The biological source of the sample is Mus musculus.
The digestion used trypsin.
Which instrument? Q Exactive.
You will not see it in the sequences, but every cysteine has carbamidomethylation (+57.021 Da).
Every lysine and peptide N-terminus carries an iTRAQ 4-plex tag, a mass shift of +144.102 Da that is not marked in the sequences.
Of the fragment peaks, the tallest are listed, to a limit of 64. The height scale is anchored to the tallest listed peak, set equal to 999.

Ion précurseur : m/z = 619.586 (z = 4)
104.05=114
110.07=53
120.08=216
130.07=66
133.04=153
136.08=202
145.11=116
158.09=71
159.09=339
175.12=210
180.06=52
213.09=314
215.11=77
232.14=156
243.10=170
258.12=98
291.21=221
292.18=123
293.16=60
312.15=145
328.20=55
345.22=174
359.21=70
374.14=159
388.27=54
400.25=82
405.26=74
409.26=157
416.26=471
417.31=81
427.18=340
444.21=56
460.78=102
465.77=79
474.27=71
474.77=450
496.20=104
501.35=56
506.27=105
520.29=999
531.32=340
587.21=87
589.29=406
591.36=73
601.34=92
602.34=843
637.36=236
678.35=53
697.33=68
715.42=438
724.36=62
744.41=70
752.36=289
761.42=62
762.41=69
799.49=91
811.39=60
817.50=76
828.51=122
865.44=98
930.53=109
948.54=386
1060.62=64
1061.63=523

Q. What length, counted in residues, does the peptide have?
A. 19 residues.

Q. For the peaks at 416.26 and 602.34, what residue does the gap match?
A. A residue mass of 186.08, that of tryptophan (W), matches the observed gap of 186.08.

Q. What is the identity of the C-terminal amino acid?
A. The residue is arginine (R).

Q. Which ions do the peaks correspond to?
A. 175.12 = y1 | 232.14 = y2 | 345.22 = y3 | 416.26 = y4 | 602.34 = y5 | 715.42 = y6 | 828.51 = y7 | 417.31 = b1 | 817.50 = b5 | 409.26 = b5++ | 948.54 = b6 | 474.77 = b6++ | 1061.63 = b7 | 531.32 = b7++ | 637.36 = b9++ | 744.41 = b11++ | 158.09 = y1-NH3 | 215.11 = y2-NH3 | 328.20 = y3-NH3 | 293.16 = y5-NH3++ | 799.49 = b5-H2O | 400.25 = b5-H2O++ | 930.53 = b6-H2O | 465.77 = b6-H2O++ | 213.09 = internal PD | 258.12 = internal WA | 312.15 = internal PDV | 427.18 = internal PDVD | 587.21 = internal PDVDC | 104.05 = imm(M) | 133.04 = imm(C(cam)) | 159.09 = imm(W) | 145.11 = intact tag

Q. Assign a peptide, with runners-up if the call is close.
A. KPTTTMIPDVDCLLWAIGR, probability 0.99

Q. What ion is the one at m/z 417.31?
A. The peak at m/z 417.31 comes from b1, that is, the first residue (K), charge 1+.

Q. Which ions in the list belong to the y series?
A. y1, y2, y3, y4, y5, y6 and y7.